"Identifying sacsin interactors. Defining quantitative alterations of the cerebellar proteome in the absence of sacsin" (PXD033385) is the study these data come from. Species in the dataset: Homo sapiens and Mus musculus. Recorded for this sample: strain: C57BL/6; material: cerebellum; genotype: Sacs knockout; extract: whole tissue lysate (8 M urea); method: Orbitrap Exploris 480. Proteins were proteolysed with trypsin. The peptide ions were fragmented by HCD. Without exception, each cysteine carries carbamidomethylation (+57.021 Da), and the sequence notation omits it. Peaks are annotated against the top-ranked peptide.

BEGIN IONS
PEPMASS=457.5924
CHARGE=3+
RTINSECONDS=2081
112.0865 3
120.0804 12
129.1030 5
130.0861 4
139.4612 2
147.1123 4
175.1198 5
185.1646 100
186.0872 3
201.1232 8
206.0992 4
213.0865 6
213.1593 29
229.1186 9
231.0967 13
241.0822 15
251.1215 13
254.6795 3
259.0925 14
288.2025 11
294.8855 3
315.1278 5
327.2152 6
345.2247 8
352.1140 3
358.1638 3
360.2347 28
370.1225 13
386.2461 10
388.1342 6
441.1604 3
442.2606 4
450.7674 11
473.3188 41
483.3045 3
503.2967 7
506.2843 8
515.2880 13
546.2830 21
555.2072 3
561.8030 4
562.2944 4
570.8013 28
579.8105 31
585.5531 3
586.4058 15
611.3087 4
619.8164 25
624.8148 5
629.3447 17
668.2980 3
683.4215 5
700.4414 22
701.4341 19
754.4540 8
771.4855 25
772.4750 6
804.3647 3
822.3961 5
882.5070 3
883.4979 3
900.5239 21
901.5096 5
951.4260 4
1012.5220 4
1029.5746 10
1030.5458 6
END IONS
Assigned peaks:
147.1123  y1 +K
360.2347  y3 +GR
473.3188  y4 +L
586.4058  y5 +I
700.4414  y6 +N
771.4855  y7 +A
386.2461  y7²⁺
900.5239  y8 +E
450.7674  y8²⁺
1029.5746  y9 +E
515.2880  y9²⁺
579.8105  y10²⁺ +E
629.3447  y11²⁺ +V
213.1593  b2 +LV
129.1030  y1-H2O
130.0861  y1-NH3
683.4215  y6-NH3
754.4540  y7-NH3
882.5070  y8-H2O
883.4979  y8-NH3
442.2606  y8-NH3²⁺
506.2843  y9-H2O²⁺
570.8013  y10-H2O²⁺
185.1646  a2
186.0872  int(AN)
201.1232  int(VE-CO)
229.1186  int(VE)
231.0967  int(EE-CO)
241.0822  int(EE-H2O)
259.0925  int(EE)
315.1278  int(EAN)
327.2152  int(LGR)
358.1638  int(VEE)
370.1225  int(EEE-H2O)
388.1342  int(EEE)
112.0865  imm R-NH3
First choice: LVEEEANILGRK
P(correct): 99%
PTMs: none
Formula: C59H103N17O20
Monoisotopic mass: 1369.7565 Da
Mass error: -0.8 ppm
Bonds covered: 10 of 11
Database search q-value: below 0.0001
Precursor neutral mass: 1369.755 Da